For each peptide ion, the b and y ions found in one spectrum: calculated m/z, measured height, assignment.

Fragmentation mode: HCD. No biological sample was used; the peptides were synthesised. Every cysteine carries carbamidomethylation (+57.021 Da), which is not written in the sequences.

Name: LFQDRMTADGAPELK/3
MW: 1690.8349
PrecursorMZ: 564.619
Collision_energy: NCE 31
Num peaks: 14
147.113 29 y1
260.197 25 y2
261.160 20 b2
486.292 51 y4
594.806 6 y11++
614.351 20 y6
652.309 17 b12++
652.319 17 y12++
660.346 12 b5
716.348 100 y13++
729.378 16 y7
789.883 50 y14++
791.387 7 b6
800.415 11 y8

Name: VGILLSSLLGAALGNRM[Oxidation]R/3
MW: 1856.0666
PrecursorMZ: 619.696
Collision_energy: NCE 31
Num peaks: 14
157.097 5 b2
175.119 2 y1
270.181 29 b3
383.265 15 b4
481.253 6 y9++
496.349 3 b5
537.795 8 y10++
594.338 5 y11++
637.854 20 y12++
681.370 99 y13++
737.912 100 y14++
794.454 72 y15++
850.996 5 y16++
879.506 27 y17++

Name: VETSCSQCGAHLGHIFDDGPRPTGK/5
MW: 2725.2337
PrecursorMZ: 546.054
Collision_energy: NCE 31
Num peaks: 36
147.113 13 y1
204.134 5 y2
229.118 100 b2
328.198 2 y6++
330.166 10 b3
356.709 76 y7++
402.235 7 y4
414.222 32 y8++
447.230 3 y12+++
466.237 4 y13+++
471.736 6 y9++
503.932 7 y14+++
545.270 38 y10++
549.618 22 y15+++
573.297 11 y16+++
592.304 40 y17+++
601.812 17 y11++
645.648 73 y18+++
655.389 5 y6
688.334 15 y19+++
698.852 25 y13++
712.410 24 y7
717.345 71 y20+++
755.394 12 y14++
762.820 2 b14++
770.688 40 y21+++
799.699 17 y22+++
823.924 13 y15++
827.437 10 y8
887.953 12 y17++
942.464 13 y9
967.968 17 y18++
1031.997 4 y19++
1075.513 6 y20++
1089.532 19 y10
1202.616 4 y11

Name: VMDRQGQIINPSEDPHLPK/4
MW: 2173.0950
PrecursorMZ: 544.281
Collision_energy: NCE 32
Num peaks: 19
147.113 24 y1
244.166 67 y2
296.184 45 y5++
357.250 10 y3
408.195 33 b7++
464.737 12 b8++
502.244 6 b4
510.261 100 y9++
567.283 28 y10++
591.361 70 y5
687.324 8 b6
706.388 22 y6
815.383 91 b7
835.431 23 y7
922.463 23 y8
928.467 69 b8
1019.516 64 y9
1133.559 18 y10
1155.594 7 b10

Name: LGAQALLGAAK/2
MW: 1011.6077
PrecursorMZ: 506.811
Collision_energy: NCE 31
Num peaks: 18
147.113 17 y1
171.113 62 b2
218.150 24 y2
230.150 2 y5++
242.150 28 b3
289.187 10 y3
346.208 53 y4
370.208 11 b4
386.240 7 y8++
421.758 6 y9++
441.246 13 b5
459.293 51 y5
554.330 12 b6
572.377 50 y6
643.414 100 y7
771.472 32 y8
842.509 23 y9
899.531 80 y10

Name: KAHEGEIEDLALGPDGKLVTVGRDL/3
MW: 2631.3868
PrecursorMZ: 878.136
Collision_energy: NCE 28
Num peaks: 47
132.102 2 y1
200.139 5 b2
337.198 24 b3
383.198 5 b7++
460.251 30 y4
466.241 26 b4
500.811 6 y9++
505.233 43 b9++
523.262 4 b5
529.322 25 y10++
559.320 12 y5
561.775 41 b10++
586.835 4 y11++
597.293 61 b11++
635.362 56 y12++
652.305 14 b6
653.836 13 b12++
660.367 58 y6
663.872 100 y13++
682.346 12 b13++
720.414 47 y14++
755.933 14 y15++
759.436 54 y7
765.389 11 b7
788.386 4 b15++
869.989 7 y17++
880.944 15 b17++
894.432 6 b8
934.510 11 y18++
937.486 20 b18++
987.021 12 b19++
991.052 11 y19++
1000.615 5 y9
1009.458 27 b9
1055.573 7 y20++
1057.636 24 y10
1084.084 41 y21++
1122.543 13 b10
1148.605 28 y22++
1193.580 36 b11
1217.135 9 y23++
1252.653 5 y24++
1269.716 28 y12
1306.664 24 b12
1326.738 39 y13
1363.685 14 b13
1439.822 7 y14